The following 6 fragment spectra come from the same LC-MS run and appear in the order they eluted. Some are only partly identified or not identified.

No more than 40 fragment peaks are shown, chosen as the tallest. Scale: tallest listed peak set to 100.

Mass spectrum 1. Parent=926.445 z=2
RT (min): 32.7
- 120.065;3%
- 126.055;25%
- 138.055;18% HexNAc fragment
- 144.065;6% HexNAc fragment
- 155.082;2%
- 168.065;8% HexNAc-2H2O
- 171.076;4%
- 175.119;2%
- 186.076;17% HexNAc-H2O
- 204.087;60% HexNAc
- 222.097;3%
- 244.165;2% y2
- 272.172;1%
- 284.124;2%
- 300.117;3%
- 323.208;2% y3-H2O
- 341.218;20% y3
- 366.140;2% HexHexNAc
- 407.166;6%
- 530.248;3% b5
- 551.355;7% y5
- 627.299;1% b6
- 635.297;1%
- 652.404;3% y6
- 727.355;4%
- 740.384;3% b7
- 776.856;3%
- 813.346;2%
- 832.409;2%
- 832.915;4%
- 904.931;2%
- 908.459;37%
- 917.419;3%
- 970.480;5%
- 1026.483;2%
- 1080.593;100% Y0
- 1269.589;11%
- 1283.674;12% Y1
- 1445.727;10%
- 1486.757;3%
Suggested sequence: DEAIT(O-HexNAc3Hex1)PLPPK (very likely)
Chemical formula: C79H130N14O36

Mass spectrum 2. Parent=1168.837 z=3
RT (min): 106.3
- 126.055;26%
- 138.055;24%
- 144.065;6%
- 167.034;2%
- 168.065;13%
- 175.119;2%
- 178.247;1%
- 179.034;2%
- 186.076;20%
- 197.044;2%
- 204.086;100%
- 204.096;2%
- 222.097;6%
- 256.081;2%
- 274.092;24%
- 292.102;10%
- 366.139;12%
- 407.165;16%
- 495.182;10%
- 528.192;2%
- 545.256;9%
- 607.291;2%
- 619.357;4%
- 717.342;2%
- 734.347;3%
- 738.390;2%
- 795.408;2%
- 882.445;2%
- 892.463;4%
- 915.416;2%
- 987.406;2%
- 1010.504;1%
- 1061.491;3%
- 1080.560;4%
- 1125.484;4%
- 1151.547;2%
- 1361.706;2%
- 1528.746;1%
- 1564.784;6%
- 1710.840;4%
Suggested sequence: unassigned

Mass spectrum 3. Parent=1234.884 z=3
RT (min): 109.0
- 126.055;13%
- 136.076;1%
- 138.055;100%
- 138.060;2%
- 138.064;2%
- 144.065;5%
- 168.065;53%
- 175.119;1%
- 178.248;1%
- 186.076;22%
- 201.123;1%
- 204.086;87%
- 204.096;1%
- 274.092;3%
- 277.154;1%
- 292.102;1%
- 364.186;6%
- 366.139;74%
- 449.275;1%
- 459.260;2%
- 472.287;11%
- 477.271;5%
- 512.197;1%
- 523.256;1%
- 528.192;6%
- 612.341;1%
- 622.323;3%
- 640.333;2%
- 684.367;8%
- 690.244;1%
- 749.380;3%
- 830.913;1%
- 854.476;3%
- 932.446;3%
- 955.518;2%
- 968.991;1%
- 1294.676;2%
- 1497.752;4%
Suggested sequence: no reliable match

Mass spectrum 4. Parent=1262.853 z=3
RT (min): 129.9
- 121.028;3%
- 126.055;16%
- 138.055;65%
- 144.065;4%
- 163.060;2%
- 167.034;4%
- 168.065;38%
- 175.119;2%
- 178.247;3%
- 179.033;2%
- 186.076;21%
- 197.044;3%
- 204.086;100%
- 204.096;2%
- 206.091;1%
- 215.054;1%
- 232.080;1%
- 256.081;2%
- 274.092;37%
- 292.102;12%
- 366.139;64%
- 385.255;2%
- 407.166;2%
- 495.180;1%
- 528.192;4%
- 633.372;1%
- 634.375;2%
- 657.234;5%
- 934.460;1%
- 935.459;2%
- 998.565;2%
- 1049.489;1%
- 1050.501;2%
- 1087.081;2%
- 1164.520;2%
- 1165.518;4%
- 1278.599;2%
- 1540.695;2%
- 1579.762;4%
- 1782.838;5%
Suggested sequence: unknown

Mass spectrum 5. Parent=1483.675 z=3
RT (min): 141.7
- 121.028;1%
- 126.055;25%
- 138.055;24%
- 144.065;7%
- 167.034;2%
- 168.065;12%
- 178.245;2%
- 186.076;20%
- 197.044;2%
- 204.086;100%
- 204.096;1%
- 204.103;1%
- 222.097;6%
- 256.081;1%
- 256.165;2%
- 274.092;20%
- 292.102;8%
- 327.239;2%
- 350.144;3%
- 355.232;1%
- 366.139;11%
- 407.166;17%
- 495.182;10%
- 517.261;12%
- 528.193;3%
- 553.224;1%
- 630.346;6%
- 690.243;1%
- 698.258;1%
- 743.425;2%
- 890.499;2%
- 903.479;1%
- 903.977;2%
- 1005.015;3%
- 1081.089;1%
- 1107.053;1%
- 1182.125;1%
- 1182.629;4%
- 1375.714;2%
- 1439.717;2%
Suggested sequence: no reliable match

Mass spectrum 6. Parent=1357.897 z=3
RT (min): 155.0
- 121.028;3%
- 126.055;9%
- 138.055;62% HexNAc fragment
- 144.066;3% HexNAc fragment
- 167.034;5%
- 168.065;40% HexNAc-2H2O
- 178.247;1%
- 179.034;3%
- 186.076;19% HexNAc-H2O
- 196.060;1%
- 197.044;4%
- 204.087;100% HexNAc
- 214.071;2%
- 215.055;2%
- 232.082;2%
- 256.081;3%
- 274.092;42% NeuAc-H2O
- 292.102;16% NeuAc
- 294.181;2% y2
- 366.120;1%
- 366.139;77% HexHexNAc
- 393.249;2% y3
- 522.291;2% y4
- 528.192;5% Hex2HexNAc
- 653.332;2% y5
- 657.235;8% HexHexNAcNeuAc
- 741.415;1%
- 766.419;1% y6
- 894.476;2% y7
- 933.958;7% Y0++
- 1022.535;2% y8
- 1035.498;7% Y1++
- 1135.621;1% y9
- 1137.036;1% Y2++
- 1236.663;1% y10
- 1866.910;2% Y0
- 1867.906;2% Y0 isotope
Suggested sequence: LGAC(cam)N(HexNAc4Hex5NeuAc2)DTLQQLMEVFK (very likely)
Chemical formula: C164H267N27O87S2

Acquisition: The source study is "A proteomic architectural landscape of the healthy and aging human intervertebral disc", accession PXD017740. The sample originates from Homo sapiens. Spatial proteomics of human lumbar intervertebral discs from a young and an aged cadaver, sampling 11 locations (outer and inner annulus fibrosus, nucleus pulposus and transition zone) across three disc levels to build a reference proteome and describe age-related changes. Digestion of the proteins employed trypsin. Instrument and fragmentation method: Orbitrap Fusion Lumos, HCD.